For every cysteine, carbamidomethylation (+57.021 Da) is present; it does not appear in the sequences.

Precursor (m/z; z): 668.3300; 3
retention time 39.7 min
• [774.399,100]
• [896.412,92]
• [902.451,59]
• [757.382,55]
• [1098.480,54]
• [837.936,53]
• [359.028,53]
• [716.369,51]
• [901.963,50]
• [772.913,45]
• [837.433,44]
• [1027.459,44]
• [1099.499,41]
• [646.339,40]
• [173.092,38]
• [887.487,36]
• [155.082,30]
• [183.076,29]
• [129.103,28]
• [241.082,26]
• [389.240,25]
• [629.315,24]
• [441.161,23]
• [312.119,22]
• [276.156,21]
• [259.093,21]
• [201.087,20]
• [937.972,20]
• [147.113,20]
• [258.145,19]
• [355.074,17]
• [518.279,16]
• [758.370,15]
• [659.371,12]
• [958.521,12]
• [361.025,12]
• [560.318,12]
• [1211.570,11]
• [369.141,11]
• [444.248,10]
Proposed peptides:
* EAEELARN(+0.98)MAIQQELEK: 0.99
Mods: deamidation on N8 | Cleavages seen: 12 of 16 | Species: Homo sapiens | Neutral mass: 2001.968 Da | Order not shown by the fragments: E1-A2, A6-M9
Fragment matches: y1-H2O at 129.10; y1 at 147.11; a2 at 173.09; b2-H2O at 183.08; b2 at 201.09; internal EE-H2O at 241.08; y2-H2O at 258.15; internal EE at 259.09; y2 at 276.16; b3-H2O at 312.12; y3 at 389.24; b4-H2O at 441.16; y7(2+) at 444.25; y4 at 518.28; y5-NH3 at 629.32; y5 at 646.34; y12(2+) at 716.37; y6-NH3 at 757.38; y13(2+) at 772.91; y6 at 774.40; y14(2+) at 837.43; y14(2+) 13C at 837.94; y7 at 887.49; b8-H2O at 896.41; y15(2+) at 901.96; y8 at 958.52; b9-H2O at 1027.46; b10-H2O at 1098.48; b11-H2O at 1211.57

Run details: The specimen is from Homo sapiens. Cleaved with trypsin. Spectra were acquired by HCD fragmentation.